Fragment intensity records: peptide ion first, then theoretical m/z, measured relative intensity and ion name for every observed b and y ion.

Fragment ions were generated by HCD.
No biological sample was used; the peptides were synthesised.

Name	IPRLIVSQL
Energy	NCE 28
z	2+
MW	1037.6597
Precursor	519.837
m/z | Intensität % | Zuordnung
132.102 | 19 | y1
211.144 | 1 | b2
260.160 | 13 | y2
297.210 | 4 | b5(2+)
346.745 | 11 | b6(2+)
347.193 | 15 | y3
367.245 | 4 | b3
390.261 | 10 | b7(2+)
446.261 | 4 | y4
454.290 | 14 | b8(2+)
463.295 | 5 | y8(2+)
480.329 | 8 | b4
593.413 | 44 | b5
692.482 | 100 | b6
779.514 | 41 | b7
828.530 | 3 | y7
907.572 | 36 | b8
925.583 | 16 | y8
//

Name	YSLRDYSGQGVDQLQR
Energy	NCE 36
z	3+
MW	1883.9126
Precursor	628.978
m/z | Intensität % | Zuordnung
175.119 | 29 | y1
251.103 | 9 | b2
303.178 | 16 | y2
416.262 | 20 | y3
520.288 | 4 | b4
544.320 | 58 | y4
564.259 | 4 | b10(2+)
635.315 | 17 | b5
659.347 | 100 | y5
758.416 | 18 | y6
761.374 | 8 | y13(2+)
798.378 | 18 | b6
815.437 | 62 | y7
861.432 | 12 | y15(2+)
885.410 | 15 | b7
942.432 | 29 | b8
1000.517 | 5 | y9
1070.490 | 12 | b9
1127.512 | 24 | b10
//

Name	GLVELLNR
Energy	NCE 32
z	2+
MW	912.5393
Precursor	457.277
m/z | Intensität % | Zuordnung
171.113 | 26 | b2
175.119 | 10 | y1
270.181 | 9 | b3
289.162 | 11 | y2
399.224 | 3 | b4
402.246 | 27 | y3
515.330 | 62 | y4
644.373 | 100 | y5
743.441 | 57 | y6
//

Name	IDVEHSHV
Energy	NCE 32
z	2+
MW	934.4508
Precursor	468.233
m/z | Intensität % | Zuordnung
118.086 | 8 | y1
229.118 | 76 | b2
240.122 | 6 | y4(2+)
255.145 | 48 | y2
304.643 | 9 | y5(2+)
328.187 | 7 | b3
342.177 | 48 | y3
354.177 | 29 | y6(2+)
409.693 | 6 | b7(2+)
411.691 | 41 | y7(2+)
457.229 | 1 | b4
479.236 | 53 | y4
594.288 | 3 | b5
608.279 | 54 | y5
681.320 | 5 | b6
707.347 | 55 | y6
818.379 | 5 | b7
822.374 | 100 | y7
//

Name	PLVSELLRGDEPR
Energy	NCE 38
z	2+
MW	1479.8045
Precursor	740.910
m/z | Intensität % | Zuordnung
175.119 | 22 | y1
211.144 | 28 | b2
272.172 | 100 | y2
310.213 | 6 | b3
397.245 | 2 | b4
401.214 | 16 | y3
478.270 | 3 | y8(2+)
526.287 | 4 | b5
573.263 | 6 | y5
635.841 | 2 | y11(2+)
639.371 | 3 | b6
908.556 | 3 | b8
1080.605 | 33 | b10
1171.607 | 1 | y10
1209.647 | 16 | b11
//

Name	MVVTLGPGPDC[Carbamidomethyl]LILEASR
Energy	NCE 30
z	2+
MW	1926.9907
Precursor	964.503
m/z | Intensität % | Zuordnung
175.119 | 8 | y1
231.116 | 61 | b2
262.151 | 7 | y2
330.185 | 18 | b3
333.188 | 22 | y3
431.232 | 19 | b4
462.231 | 15 | y4
544.316 | 2 | b5
575.315 | 21 | y5
587.300 | 8 | y10(2+)
601.338 | 5 | b6
615.811 | 2 | y11(2+)
664.337 | 71 | y12(2+)
688.399 | 12 | y6
692.848 | 39 | y13(2+)
749.390 | 2 | y14(2+)
755.412 | 1 | b8
801.483 | 7 | y7
961.514 | 32 | y8
1076.541 | 2 | y9
1173.593 | 23 | y10
1230.615 | 22 | y11
1327.667 | 85 | y12
1384.689 | 100 | y13
1497.773 | 14 | y14
1598.821 | 9 | y15
//

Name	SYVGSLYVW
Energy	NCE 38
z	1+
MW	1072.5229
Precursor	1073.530
m/z | Intensität % | Zuordnung
205.097 | 28 | y1
251.103 | 100 | b2
304.166 | 19 | y2
350.171 | 30 | b3
407.193 | 19 | b4
467.229 | 3 | y3
494.225 | 9 | b5
607.309 | 5 | b6
724.366 | 2 | y6
//

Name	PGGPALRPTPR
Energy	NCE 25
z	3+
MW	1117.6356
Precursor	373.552
m/z | Intensität % | Zuordnung
155.081 | 3 | b2
175.119 | 1 | y1
212.103 | 2 | b3
454.277 | 4 | y8(2+)
470.272 | 3 | y4
482.788 | 18 | y9(2+)
511.299 | 100 | y10(2+)
//

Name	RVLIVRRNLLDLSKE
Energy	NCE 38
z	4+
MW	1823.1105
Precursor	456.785
m/z | Intensität % | Zuordnung
148.060 | 21 | y1
256.177 | 1 | b2
276.155 | 3 | y2
298.543 | 2 | b7(3+)
336.558 | 4 | b8(3+)
363.187 | 2 | y3
369.261 | 5 | b3
374.252 | 2 | b9(3+)
411.947 | 3 | b10(3+)
447.311 | 1 | b7(2+)
450.289 | 100 | b11(3+)
482.345 | 3 | b4
487.984 | 7 | b12(3+)
516.995 | 9 | b13(3+)
559.693 | 6 | b14(3+)
591.298 | 1 | y5
617.417 | 2 | b10(2+)
674.930 | 4 | b11(2+)
731.472 | 2 | b12(2+)
//

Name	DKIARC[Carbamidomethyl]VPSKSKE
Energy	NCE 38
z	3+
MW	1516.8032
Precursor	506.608
m/z | Intensität % | Zuordnung
148.060 | 32 | y1
244.129 | 40 | b2
276.155 | 47 | y2
292.679 | 6 | b5(2+)
338.187 | 29 | y6(2+)
357.213 | 19 | b3
363.187 | 45 | y3
372.695 | 12 | b6(2+)
422.229 | 7 | b7(2+)
470.755 | 2 | b8(2+)
491.282 | 25 | y4
545.787 | 5 | y9(2+)
578.314 | 38 | y5
581.306 | 69 | y10(2+)
584.352 | 7 | b5
621.835 | 6 | b11(2+)
637.848 | 100 | y11(2+)
675.367 | 90 | y6
685.882 | 4 | b12(2+)
701.895 | 4 | y12(2+)
744.382 | 13 | b6
774.436 | 4 | y7
843.451 | 17 | b7
934.466 | 3 | y8
1027.535 | 4 | b9
1155.630 | 2 | b10
//

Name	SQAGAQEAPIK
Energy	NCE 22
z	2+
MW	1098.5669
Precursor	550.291
m/z | Intensität % | Zuordnung
147.113 | 6 | y1
216.098 | 100 | b2
287.135 | 34 | b3
344.156 | 4 | b4
357.250 | 21 | y3
415.194 | 7 | b5
428.287 | 10 | y4
442.745 | 7 | y9(2+)
506.775 | 5 | y10(2+)
543.252 | 4 | b6
557.329 | 9 | y5
672.295 | 4 | b7
685.388 | 13 | y6
743.332 | 7 | b8
756.425 | 7 | y7
813.446 | 38 | y8
884.484 | 80 | y9
953.469 | 3 | b10
//

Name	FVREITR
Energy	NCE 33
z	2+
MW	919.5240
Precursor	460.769
m/z | Intensität % | Zuordnung
175.119 | 100 | y1
247.144 | 17 | b2
276.167 | 12 | y2
337.701 | 9 | y5(2+)
373.713 | 3 | b6(2+)
387.235 | 11 | y6(2+)
389.251 | 24 | y3
403.245 | 13 | b3
518.293 | 54 | y4
532.288 | 24 | b4
645.372 | 24 | b5
674.394 | 8 | y5
746.420 | 28 | b6
//

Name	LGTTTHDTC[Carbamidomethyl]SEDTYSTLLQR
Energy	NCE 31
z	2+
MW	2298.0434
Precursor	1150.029
m/z | Intensität % | Zuordnung
175.119 | 15 | y1
303.178 | 8 | y2
416.262 | 15 | y3
529.346 | 15 | y4
611.315 | 15 | b6
717.425 | 31 | y6
726.342 | 38 | b7
827.389 | 23 | b8
880.489 | 15 | y7
913.405 | 100 | y15(2+)
963.929 | 31 | y16(2+)
981.536 | 54 | y8
1014.452 | 23 | y17(2+)
1064.976 | 15 | y18(2+)
1093.487 | 31 | y19(2+)
1096.563 | 31 | y9
1225.606 | 8 | y10
1312.638 | 38 | y11
1318.522 | 31 | b12
1472.669 | 31 | y12
1573.716 | 38 | y13
1825.802 | 15 | y15
//